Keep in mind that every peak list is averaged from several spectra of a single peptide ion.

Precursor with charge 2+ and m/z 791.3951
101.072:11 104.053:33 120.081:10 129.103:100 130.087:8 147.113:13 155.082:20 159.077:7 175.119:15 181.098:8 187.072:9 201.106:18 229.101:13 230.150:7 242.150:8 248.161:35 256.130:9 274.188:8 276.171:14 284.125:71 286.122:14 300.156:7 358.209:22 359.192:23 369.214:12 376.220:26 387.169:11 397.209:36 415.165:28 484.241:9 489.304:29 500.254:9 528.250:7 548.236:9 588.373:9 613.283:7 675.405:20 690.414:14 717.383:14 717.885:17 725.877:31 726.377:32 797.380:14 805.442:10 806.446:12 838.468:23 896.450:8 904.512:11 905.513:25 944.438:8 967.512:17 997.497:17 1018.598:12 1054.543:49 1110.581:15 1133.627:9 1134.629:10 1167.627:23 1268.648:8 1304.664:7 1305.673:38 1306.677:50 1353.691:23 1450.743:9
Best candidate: MPGELSEYSVIQTK
Assignment confidence: almost certain, 99%
Could also be: none close
Modifications: none
Elemental formula: C69H112N16O24S
Matched intensity: 68%
Identified fragments:
Imm-Q	101.072
Imm-M	104.053
y1-H2O	129.103
y1-NH3	130.087
y1	147.113
internal PG	155.082
internal GE-CO	159.077
internal GE	187.072
a2	201.106
b2	229.101
y2-H2O	230.150
internal IQ	242.150
y2	248.161
internal PGE	284.125
b3	286.122
internal GEL	300.156
y3-H2O	358.209
y3-NH3	359.192
y3	376.220
a4	387.169
internal PGEL	397.209
b4	415.165
internal PGELS	484.241
y4	489.304
a5	500.254
b5	528.250
y5	588.373
internal PGELSE	613.283
y6	675.405
y13++	725.877
y13++ 13C	726.377
y7	838.468
y8	967.512
y9	1054.543
y10	1167.627
y12	1353.691
y13	1450.743

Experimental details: Taxon: Escherichia coli. Precursors were fragmented using HCD.